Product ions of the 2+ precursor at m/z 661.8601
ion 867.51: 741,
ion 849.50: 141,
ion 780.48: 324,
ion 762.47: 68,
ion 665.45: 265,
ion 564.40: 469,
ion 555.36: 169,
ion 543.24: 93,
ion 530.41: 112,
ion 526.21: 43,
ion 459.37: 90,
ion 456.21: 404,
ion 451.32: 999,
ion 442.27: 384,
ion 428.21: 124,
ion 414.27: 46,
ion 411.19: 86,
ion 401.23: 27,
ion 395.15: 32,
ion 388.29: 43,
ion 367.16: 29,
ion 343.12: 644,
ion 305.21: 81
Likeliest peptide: (ac)-ADNLSDTLK(tmtpro)
Reliability: high
Modifications: acetylation on the N-terminus and a TMTpro tag on K9 | Chemical formula: C50[13C]7H96N12[15N]2O21 | Precursor error: +0.5 ppm | Explained intensity: 81% | Backbone bonds with an ion: 6 of 8 | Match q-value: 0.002 | Observed mass: 1321.706 Da
Identified fragments: y1 +K(tmtpro) = 451.32, y2 +L = 564.40, y3 +T = 665.45, y4 +D = 780.48, y5 +S = 867.51, b3 +(ac)-ADN = 343.12, b4 +L = 456.21, b5 +S = 543.24, y4-H2O = 762.47, y5-H2O = 849.50, b5-NH3 = 526.21, a4 = 428.21, cleaved tag = 305.21

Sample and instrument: Sampled organism(s): Homo sapiens. Conditions of this sample: run type: fraction series; extract: whole proteome (no phospho-enrichment); tmt channels: vehicle (DMSO) or ALK inhibitor (AL1), monoculture or coculture with fibroblasts, 4 replicates each; fraction: 04. Peptides were produced with trypsin as the protease. Mass spectrometer used: Q Exactive.